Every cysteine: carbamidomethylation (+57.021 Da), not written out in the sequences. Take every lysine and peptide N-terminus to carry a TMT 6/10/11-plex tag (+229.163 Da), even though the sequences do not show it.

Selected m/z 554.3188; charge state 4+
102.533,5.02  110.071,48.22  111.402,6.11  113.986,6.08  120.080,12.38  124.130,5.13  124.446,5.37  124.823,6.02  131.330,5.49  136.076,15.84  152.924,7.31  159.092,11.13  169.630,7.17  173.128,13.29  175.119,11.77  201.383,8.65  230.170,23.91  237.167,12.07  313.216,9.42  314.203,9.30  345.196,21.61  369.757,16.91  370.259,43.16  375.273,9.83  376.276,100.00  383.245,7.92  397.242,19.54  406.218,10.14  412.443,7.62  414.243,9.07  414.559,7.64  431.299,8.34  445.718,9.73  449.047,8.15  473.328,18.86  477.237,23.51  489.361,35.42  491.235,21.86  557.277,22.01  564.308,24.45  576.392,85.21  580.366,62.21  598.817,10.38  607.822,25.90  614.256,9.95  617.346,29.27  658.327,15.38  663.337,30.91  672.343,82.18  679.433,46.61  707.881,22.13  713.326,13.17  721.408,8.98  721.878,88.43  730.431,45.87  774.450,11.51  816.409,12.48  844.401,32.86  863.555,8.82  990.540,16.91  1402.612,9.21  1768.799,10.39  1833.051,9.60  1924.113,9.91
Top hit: TAASGIPYHSEVPVSLK (99%)
Molecular formula: C95[13C]8H166N22[15N]2O29
Share of listed intensity explained: 52%
Bonds covered: 10 of 16
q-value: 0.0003
Taxon: Felis catus
Order not shown by the fragments: T1-G5, P7-Y8, P13-V14
Marked peaks:
immonium H	110.07
immonium Y	136.08
intact tag	230.17
y1	376.28
int PVSL	397.24
y2	489.36
b9²⁺	564.31
y3	576.39
b10-H2O²⁺	598.82
b10²⁺	607.82
int PYHSE	614.26
b5	617.35
b11-H2O²⁺	663.34
b11²⁺	672.34
int PYHSEV	713.33
b12²⁺	721.88
b6	730.43
b8	990.54

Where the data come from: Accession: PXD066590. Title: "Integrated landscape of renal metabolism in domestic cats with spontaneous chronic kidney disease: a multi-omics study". The sample was obtained from Felis catus. Conditions of this sample: material: kidney medulla. Proteins were proteolysed with trypsin. Source instrument: Orbitrap Fusion Lumos.